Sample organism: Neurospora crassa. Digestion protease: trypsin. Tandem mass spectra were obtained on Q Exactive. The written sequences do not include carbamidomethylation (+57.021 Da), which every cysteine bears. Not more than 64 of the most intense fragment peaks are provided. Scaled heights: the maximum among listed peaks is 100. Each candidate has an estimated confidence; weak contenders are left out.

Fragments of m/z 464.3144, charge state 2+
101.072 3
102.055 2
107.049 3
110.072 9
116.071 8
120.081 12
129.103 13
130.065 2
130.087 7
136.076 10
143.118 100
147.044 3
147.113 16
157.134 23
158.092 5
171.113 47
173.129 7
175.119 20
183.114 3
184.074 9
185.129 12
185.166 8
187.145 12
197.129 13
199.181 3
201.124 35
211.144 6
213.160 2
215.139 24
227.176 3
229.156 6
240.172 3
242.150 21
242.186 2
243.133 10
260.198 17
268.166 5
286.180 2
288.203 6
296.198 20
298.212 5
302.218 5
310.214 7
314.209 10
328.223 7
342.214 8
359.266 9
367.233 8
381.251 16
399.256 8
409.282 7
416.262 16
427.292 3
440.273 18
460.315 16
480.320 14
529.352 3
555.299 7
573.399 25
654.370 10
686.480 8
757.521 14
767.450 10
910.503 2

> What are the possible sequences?
GLAILTVIK - very high

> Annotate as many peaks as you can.
y1-H2O at 129.103, y1-NH3 at 130.087, a2 at 143.118, y1 at 147.113, b2 at 171.113, b3 at 242.150, y2-H2O at 242.186, y2 at 260.198, internal LTV-H2O at 296.198, internal LAI at 298.212, internal ILT-H2O at 310.214, internal LTV at 314.209, internal ILT at 328.223, y3 at 359.266, y8-NH3++ at 427.292, y4 at 460.315, y5 at 573.399, y6 at 686.480, y7 at 757.521

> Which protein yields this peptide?
DUF500 and SH3 domain-containing protein (NCU03888, Q7RZD9), residues 48 to 56.

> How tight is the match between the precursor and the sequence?
We calculate m/z 464.3155, so the error is -2.4 ppm.